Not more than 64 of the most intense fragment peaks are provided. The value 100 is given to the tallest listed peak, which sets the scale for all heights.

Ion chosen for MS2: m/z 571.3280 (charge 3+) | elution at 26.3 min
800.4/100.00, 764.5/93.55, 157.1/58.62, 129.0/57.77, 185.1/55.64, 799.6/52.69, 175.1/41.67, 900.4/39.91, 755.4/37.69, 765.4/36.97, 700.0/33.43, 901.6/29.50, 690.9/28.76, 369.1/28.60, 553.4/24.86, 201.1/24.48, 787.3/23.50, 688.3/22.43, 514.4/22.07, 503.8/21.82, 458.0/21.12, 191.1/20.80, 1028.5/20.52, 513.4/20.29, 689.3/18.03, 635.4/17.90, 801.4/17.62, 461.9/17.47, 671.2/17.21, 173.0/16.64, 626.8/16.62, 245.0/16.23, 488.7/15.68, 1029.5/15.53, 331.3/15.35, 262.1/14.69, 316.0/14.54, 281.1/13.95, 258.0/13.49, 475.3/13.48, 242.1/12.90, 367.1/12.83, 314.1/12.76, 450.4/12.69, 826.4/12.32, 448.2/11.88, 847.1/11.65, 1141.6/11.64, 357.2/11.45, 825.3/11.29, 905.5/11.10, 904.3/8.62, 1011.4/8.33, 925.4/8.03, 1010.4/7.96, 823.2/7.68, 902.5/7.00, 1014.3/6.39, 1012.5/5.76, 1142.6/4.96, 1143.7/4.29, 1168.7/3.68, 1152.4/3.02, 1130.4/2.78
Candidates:
- LAEEQLKIVEQQRK - 99%
Chemical formula: C74H130N22O24
Theoretical neutral mass: 1710.9628 Da
Precursor mass error: -0.4 ppm
Matched intensity: 49%
Backbone bonds with an ion: 9 of 13
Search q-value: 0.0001
Organism: Xenopus laevis
Precursor neutral mass: 1710.962 Da
Fragment assignments:
800.4/100.00 <y13 2+>, 764.5/93.55 <y12 2+>, 157.1/58.62 <a2>, 129.0/57.77 <y1-H2O>, 185.1/55.64 <b2>, 799.6/52.69 <?>, 175.1/41.67 <?>, 900.4/39.91 <y7>, 755.4/37.69 <y12-H2O 2+>, 765.4/36.97 <?>, 700.0/33.43 <y11 2+>, 901.6/29.50 <y7 isotope>, 690.9/28.76 <y11-H2O 2+>, 369.1/28.60 <?>, 553.4/24.86 <?>, 201.1/24.48 <?>, 787.3/23.50 <y6>, 688.3/22.43 <y5>, 514.4/22.07 <?>, 503.8/21.82 <?>, 458.0/21.12 <?>, 191.1/20.80 <?>, 1028.5/20.52 <y8>, 513.4/20.29 <?>, 689.3/18.03 <?>, 635.4/17.90 <y10 2+>, 801.4/17.62 <?>, 461.9/17.47 <?>, 671.2/17.21 <?>, 173.0/16.64 <?>, 626.8/16.62 <?>, 245.0/16.23 <?>, 488.7/15.68 <?>, 1029.5/15.53 <y8 isotope>, 331.3/15.35 <?>, 262.1/14.69 <?>, 316.0/14.54 <?>, 281.1/13.95 <?>, 258.0/13.49 <?>, 475.3/13.48 <?>, 242.1/12.90 <?>, 367.1/12.83 <?>, 314.1/12.76 <b3>, 450.4/12.69 <?>, 826.4/12.32 <?>, 448.2/11.88 <?>, 847.1/11.65 <?>, 1141.6/11.64 <y9>, 357.2/11.45 <?>, 825.3/11.29 <?>, 905.5/11.10 <?>, 904.3/8.62 <?>, 1011.4/8.33 <?>, 925.4/8.03 <b8>, 1010.4/7.96 <?>, 823.2/7.68 <?>, 902.5/7.00 <?>, 1014.3/6.39 <?>, 1012.5/5.76 <?>, 1142.6/4.96 <y9 isotope>, 1143.7/4.29 <?>, 1168.7/3.68 <?>, 1152.4/3.02 <?>, 1130.4/2.78 <?>

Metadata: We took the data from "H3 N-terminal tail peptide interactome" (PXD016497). The sample material stems from Xenopus laevis. Sample details: material: egg extract; extract: biotinylated H3.3 N-terminal tail peptide pull-down, streptavidin beads. Digestion enzyme: trypsin. How were the spectra acquired? On Orbitrap Fusion, using HCD. Low-resolution MS/MS; allow 0.5 m/z on fragment masses.